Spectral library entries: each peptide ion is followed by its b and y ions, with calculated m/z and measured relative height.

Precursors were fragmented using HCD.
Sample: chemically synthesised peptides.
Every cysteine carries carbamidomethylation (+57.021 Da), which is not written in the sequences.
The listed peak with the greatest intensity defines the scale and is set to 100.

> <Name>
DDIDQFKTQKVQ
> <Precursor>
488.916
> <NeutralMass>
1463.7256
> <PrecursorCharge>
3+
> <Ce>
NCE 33
# Product m/z;INTENSITY %;assignment
147.076;73.0;y1
231.061;59.0;b2
246.145;32.0;y2
302.177;1.0;y5++
344.145;6.0;b3
366.224;11.0;y6++
374.240;19.0;y3
439.758;20.0;y7++
459.172;2.0;b4
502.298;11.0;y4
503.788;20.0;y8++
561.301;100.0;y9++
603.346;34.0;y5
617.843;41.0;y10++
675.357;7.0;y11++
731.441;18.0;y6
878.509;13.0;y7
1006.568;2.0;y8
1121.595;2.0;y9
//

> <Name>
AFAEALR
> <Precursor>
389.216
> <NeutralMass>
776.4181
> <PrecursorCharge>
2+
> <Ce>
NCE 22
# Product m/z;INTENSITY %;assignment
175.119;2.0;y1
219.113;25.0;b2
280.164;2.0;y5++
288.203;2.0;y2
290.150;3.0;b3
353.698;8.0;y6++
359.240;9.0;y3
488.283;20.0;y4
559.320;100.0;y5
706.388;4.0;y6
//

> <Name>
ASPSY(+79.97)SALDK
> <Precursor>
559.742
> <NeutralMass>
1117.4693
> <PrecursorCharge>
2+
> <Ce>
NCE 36
# Product m/z;INTENSITY %;assignment
147.113;17.0;y1
159.076;10.0;b2
262.140;19.0;y2
375.224;7.0;y3
432.181;2.0;y7++
446.261;4.0;y4
480.707;100.0;y8++
524.223;3.0;y9++
533.293;8.0;y5
586.191;20.0;b5
776.323;14.0;y6
863.355;44.0;y7
960.407;19.0;y8
//

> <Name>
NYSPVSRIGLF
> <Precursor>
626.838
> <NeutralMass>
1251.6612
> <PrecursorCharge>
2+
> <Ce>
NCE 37
# Product m/z;INTENSITY %;assignment
166.086;15.0;y1
278.114;34.0;b2
279.170;2.0;y2
365.146;9.0;b3
444.769;8.0;y8++
605.377;5.0;y5
692.409;27.0;y6
791.477;18.0;y7
804.400;3.0;b7
888.530;100.0;y8
974.505;3.0;b9
975.562;62.0;y9
1138.625;1.0;y10
//

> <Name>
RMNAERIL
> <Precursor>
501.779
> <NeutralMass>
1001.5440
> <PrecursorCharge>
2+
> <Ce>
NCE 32
# Product m/z;INTENSITY %;assignment
132.102;33.0;y1
245.186;12.0;y2
288.149;7.0;b2
301.187;2.0;y5++
301.639;4.0;b5++
379.690;100.0;b6++
401.287;24.0;y3
402.192;11.0;b3
436.232;18.0;b7++
473.229;28.0;b4
530.330;4.0;y4
601.367;10.0;y5
602.271;45.0;b5
715.410;33.0;y6
846.450;39.0;y7
//

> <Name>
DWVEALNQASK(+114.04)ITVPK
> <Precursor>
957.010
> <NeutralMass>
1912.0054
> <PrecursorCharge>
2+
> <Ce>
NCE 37
# Product m/z;INTENSITY %;assignment
147.113;11.0;y1
244.166;70.0;y2
302.114;100.0;b2
343.234;7.0;y3
401.182;26.0;b3
444.282;8.0;y4
530.225;14.0;b4
557.366;6.0;y5
601.262;12.0;b5
714.346;4.0;b6
799.504;3.0;y6
828.389;2.0;b7
886.536;4.0;y7
957.573;8.0;y8
1027.484;2.0;b9
1085.631;3.0;y9
1199.674;7.0;y10
1312.758;5.0;y11
1383.795;3.0;y12
//

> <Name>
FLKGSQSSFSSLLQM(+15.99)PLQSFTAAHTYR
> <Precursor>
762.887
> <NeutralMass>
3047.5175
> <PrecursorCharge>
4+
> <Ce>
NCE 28
# Product m/z;INTENSITY %;assignment
175.119;24.0;y1
261.160;19.0;b2
288.648;2.0;y4++
338.182;7.0;y2
439.230;15.0;y3
464.574;10.0;y12+++
483.743;4.0;y8++
491.753;4.0;b9++
513.586;5.0;y13+++
527.259;10.0;y9++
533.308;4.0;b5
556.272;6.0;y14+++
576.289;26.0;y4
578.785;5.0;b11++
591.289;12.0;y10++
635.327;12.0;b12++
647.326;17.0;y5
647.831;11.0;y11++
661.367;8.0;b6
696.357;100.0;y12++
718.363;18.0;y6
748.399;10.0;b7
755.899;10.0;b14++
769.875;49.0;y13++
819.411;34.0;y7
829.416;6.0;b15++
833.904;19.0;y14++
835.431;26.0;b8
839.413;6.0;y22+++
890.446;24.0;y15++
934.485;6.0;b17++
966.479;24.0;y8
982.499;15.0;b9
990.504;15.0;y17++
998.514;5.0;b18++
1053.511;37.0;y9
1069.531;7.0;b10
1156.563;13.0;b11
1181.570;24.0;y10
1269.647;16.0;b12
1382.731;7.0;b13
1391.707;34.0;y12
//

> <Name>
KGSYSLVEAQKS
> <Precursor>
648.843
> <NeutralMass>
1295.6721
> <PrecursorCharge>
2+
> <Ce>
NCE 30
# Product m/z;INTENSITY %;assignment
186.124;13.7;b2
234.145;80.4;y2
368.205;9.8;b7++
433.241;19.6;y4
562.283;27.5;y5
636.335;33.4;b6
735.404;39.2;b7
861.468;13.7;y8
864.446;56.9;b8
935.483;54.9;b9
1024.531;13.7;y9
1063.542;100.0;b10
1111.563;13.7;y10
1168.584;25.5;y11
//